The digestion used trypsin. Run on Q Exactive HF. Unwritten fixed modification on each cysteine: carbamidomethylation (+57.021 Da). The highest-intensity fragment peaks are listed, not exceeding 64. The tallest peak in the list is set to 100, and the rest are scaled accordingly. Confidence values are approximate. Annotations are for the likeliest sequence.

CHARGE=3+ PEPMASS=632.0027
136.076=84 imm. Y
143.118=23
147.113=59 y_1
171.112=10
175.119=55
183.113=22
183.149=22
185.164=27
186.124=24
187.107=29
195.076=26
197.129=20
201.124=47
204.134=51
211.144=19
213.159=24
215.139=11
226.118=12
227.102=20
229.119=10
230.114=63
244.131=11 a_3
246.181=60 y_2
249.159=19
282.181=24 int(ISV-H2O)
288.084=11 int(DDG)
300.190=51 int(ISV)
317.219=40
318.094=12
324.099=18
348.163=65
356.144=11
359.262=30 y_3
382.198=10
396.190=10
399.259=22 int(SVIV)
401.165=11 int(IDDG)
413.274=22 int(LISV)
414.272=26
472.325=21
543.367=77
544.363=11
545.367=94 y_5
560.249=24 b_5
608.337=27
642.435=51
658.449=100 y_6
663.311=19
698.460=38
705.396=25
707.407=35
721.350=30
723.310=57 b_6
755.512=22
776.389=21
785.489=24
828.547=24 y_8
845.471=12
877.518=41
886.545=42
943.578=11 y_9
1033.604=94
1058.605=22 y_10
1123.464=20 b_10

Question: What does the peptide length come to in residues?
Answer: Its length is 17 residues.

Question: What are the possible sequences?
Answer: VGDKCYIDDGLISVIVK [very strong]